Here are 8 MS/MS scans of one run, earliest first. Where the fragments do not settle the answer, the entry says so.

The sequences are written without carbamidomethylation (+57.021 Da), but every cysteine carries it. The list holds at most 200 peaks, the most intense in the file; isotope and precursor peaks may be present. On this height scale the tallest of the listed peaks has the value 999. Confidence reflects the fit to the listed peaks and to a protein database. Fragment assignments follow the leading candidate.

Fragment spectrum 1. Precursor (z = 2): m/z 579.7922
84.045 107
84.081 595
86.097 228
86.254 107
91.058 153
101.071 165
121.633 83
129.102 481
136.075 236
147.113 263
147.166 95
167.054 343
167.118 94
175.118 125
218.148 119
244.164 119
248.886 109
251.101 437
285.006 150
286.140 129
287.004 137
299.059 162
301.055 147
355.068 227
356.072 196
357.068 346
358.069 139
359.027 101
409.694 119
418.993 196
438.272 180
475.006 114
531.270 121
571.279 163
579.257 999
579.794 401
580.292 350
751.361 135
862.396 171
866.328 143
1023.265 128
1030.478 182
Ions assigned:
mz,ion
84.045,immonium E-H2O
84.081,immonium K-NH3
129.102,y1-H2O
147.113,y1
218.148,y2
571.279,parent-NH3++
579.794,parent++
580.292,parent++ isotope
862.396,y7
1030.478,y9
Sequence: KPADWVDEAK (highly likely, 90%)

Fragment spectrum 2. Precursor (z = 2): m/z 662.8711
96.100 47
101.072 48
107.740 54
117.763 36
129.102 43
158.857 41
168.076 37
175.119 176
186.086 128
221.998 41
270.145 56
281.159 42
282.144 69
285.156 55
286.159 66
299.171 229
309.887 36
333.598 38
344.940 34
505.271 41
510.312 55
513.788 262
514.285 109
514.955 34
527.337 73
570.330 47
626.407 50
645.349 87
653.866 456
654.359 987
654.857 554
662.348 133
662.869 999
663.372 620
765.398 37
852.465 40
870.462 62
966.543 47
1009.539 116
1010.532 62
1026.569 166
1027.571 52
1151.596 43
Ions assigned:
mz,ion
101.072,a1
168.076,b2-H2O
175.119,y1
186.086,b2
281.159,b3-H2O
282.144,b3-NH3
299.171,b3
505.271,y9-NH3++
510.312,y4-NH3
513.788,y9++
514.285,y9++ isotope
527.337,y4
570.330,y10++
626.407,y5
653.866,parent-H2O++
654.359,parent-NH3++
654.857,parent-NH3++ isotope
662.869,parent++
663.372,parent++ isotope
1009.539,y9-NH3
1026.569,y9
1027.571,y9 isotope
Sequence: QGLPSSEVPVRR (highly likely, 90%)

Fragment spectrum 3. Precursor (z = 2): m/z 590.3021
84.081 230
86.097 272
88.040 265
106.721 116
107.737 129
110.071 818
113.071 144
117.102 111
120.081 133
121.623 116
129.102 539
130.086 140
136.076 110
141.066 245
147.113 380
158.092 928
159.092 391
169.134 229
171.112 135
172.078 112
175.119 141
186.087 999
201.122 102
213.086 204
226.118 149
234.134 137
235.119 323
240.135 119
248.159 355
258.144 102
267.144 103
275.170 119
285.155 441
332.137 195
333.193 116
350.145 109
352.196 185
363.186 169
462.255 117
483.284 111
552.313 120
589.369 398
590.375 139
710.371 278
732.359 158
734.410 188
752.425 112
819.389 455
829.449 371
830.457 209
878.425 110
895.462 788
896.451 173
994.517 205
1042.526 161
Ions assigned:
mz,ion
84.081,immonium K-NH3
88.040,immonium D
120.081,immonium F
129.102,y1-H2O
130.086,y1-NH3
147.113,y1
158.092,a2
186.087,b2
248.159,y2
267.144,b3-H2O
285.155,b3
363.186,y3
462.255,y4
710.371,y6
878.425,y8-NH3
994.517,y9
Sequence: NAVGQTFVDTK (almost certain, 99%)

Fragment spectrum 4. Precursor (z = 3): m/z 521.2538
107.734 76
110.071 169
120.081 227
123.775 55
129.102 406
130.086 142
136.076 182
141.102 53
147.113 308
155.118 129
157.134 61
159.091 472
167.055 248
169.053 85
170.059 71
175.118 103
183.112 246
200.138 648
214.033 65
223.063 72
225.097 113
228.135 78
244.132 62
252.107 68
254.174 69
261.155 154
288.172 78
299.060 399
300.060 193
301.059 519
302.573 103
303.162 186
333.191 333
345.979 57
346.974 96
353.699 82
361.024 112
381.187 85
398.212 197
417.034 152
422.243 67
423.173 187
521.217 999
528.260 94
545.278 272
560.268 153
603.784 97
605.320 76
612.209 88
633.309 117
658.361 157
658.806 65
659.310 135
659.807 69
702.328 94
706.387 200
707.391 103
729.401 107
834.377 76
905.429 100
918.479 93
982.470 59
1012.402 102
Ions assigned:
mz,ion
110.071,immonium H
129.102,y1-H2O
130.086,y1-NH3
136.076,immonium Y
147.113,y1
159.091,immonium W
200.138,a2
228.135,b2
333.191,y2
353.699,y5++
560.268,y8++
603.784,y9++
658.806,y10-H2O++
706.387,y5
707.391,y5 isotope
982.470,y7
Sequence: NLQSHM[Oxidation]EPYLWK (almost certain, 99%)

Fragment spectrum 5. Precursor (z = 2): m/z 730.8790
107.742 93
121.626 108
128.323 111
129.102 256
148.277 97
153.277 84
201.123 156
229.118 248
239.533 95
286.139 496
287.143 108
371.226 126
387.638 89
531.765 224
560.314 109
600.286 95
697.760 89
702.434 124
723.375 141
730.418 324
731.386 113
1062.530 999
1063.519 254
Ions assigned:
mz,ion
201.123,a2
229.118,b2
286.139,b3
287.143,b3 isotope
531.765,y10++
560.314,y6
723.375,y7
1062.530,y10
Sequence: VEGIPNQYGLSGAR (highly likely, 90%)

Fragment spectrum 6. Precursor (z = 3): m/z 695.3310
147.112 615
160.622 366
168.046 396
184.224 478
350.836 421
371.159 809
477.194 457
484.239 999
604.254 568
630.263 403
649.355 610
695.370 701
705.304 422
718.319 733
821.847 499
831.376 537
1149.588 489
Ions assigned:
mz,ion
147.112,y1
604.254,b10++
649.355,y5
718.319,b12++
831.376,b14++
Sequence: [Gln->pyro-Glu]-QDRELGDCIHLDPELYK (highly likely, 90%)

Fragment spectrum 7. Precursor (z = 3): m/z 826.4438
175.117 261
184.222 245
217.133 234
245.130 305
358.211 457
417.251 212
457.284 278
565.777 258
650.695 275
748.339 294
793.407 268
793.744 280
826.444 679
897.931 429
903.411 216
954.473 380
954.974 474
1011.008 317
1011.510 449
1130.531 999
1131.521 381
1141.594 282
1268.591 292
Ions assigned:
mz,ion
175.117,y1
358.211,PFL internal
417.251,y3
457.284,b4
565.777,y10++
748.339,y6
897.931,y16++
954.473,y17++
954.974,y17++ isotope
1011.008,y18++
1011.510,y18++ isotope
1130.531,y10
Sequence: VPFLILGNKIDHPDAVSEDELR (highly likely, 90%)

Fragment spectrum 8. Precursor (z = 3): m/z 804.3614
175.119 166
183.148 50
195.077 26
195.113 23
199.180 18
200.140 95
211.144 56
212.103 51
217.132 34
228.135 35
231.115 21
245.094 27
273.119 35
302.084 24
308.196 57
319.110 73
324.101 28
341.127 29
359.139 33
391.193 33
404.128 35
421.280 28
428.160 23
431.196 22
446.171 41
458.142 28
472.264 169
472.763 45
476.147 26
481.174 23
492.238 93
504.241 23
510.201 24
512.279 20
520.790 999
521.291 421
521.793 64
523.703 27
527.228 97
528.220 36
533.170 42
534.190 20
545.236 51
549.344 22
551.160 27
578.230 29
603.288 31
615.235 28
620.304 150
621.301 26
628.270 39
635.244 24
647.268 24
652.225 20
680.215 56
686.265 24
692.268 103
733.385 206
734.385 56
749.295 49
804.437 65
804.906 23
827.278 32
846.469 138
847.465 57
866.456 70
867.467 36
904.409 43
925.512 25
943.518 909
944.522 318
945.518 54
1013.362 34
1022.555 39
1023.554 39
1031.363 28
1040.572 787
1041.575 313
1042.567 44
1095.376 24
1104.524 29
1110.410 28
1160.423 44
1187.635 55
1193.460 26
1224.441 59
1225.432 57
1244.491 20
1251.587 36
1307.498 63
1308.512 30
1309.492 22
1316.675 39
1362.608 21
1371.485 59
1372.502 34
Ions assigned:
mz,ion
175.119,y1
472.264,y9++
472.763,y9++ isotope
620.304,y6
733.385,y7
734.385,y7 isotope
846.469,y8
847.465,y8 isotope
925.512,y9-H2O
943.518,y9
944.522,y9 isotope
945.518,y9 2nd isotope
Sequence: HMLGMGAEYSEM[Oxidation]DPLLTESGAR (about even, 60%) or HMLGMGAEYSEM[Oxidation]DLPLTESGAR (less likely, 5%) or other (less likely, 35%)
The order of two neighbouring residues is in doubt.

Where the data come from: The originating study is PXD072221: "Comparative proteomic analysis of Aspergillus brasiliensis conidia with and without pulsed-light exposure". In terms of species, the sample is from Aspergillus brasiliensis CBS 101740. Shotgun proteomics compared Aspergillus brasiliensis conidia exposed to a high-fluence pulsed-light treatment (xenon lamp) with untreated conidia, to assess molecular alterations such as oxidative damage. Four biological replicates per condition, label-free. The sample: strain: CBS 101740; material: conidia; treatment: pulsed light; dose: 1.24 J/cm2. Digestion enzyme: trypsin. Acquisition was done on Q Exactive HF.